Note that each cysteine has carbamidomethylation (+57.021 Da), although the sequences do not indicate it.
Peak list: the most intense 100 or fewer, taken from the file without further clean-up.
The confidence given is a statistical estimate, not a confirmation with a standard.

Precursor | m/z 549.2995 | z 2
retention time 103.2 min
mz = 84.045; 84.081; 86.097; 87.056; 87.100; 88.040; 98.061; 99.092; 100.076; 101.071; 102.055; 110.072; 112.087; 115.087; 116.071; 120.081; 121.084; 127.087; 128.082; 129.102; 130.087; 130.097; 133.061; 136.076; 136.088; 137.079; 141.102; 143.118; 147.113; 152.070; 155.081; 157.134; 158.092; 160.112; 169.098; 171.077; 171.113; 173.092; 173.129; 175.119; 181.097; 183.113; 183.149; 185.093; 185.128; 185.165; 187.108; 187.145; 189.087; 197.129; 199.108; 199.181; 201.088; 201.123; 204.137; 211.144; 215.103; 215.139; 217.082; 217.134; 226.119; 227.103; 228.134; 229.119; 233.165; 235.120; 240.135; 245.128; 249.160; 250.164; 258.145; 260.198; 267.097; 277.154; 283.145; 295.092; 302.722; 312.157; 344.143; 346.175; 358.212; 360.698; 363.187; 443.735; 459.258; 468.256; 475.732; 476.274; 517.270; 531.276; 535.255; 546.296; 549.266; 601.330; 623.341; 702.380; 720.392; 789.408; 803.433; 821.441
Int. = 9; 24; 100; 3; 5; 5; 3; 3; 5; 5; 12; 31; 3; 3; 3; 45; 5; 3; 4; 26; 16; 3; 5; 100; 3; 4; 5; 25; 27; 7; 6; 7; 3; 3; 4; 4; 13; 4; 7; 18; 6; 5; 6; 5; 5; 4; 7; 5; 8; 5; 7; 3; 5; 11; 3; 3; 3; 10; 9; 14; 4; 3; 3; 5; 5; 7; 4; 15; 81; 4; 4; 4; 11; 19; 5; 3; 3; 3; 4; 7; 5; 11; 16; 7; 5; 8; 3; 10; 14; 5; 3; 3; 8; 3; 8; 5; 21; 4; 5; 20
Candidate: YITPFLSEK (confidence 0.99)
Chemical formula: C53H80N10O15
Precursor mass error: +3.6 ppm
Bond coverage: 6 of 8
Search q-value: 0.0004
Neutral mass: 1096.584 Da
Fragment assignments:
mz,ion
84.045,imm(E-H2O)
84.081,imm(K-NH3)
86.097,imm(L/I)
87.100,imm(L/I) isotope
102.055,imm(E)
120.081,imm(F)
121.084,imm(F) isotope
129.102,y1-H2O
130.087,y1-NH3
136.076,imm(Y)
137.079,imm(Y) isotope
147.113,y1
171.113,int. TP-CO
173.129,int. LS-CO
181.097,int. TP-H2O
183.113,int. LS-H2O
187.145,int. IT-CO
189.087,int. SE-CO
197.129,int. IT-H2O
199.108,int. TP
201.123,int. LS
215.139,int. IT
217.082,int. SE
217.134,int. PF-CO
245.128,int. PF
249.160,a2
250.164,a2 isotope
258.145,y2-H2O
277.154,b2
346.175,int. TPF
358.212,int. PFL
360.698,y6^2
363.187,y3
459.258,y8-NH3^2
476.274,y4
623.341,y5
702.380,y6-H2O
720.392,y6
803.433,y7-H2O
821.441,y7

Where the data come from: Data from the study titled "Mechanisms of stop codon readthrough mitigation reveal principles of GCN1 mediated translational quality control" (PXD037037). Species in the dataset: Caenorhabditis elegans and Homo sapiens. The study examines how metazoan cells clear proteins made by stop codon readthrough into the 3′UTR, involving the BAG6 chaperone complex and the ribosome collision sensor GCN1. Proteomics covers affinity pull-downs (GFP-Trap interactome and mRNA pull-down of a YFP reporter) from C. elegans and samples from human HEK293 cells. The protease here was trypsin. Instrument used: Q Exactive HF. Fragmentation used: HCD.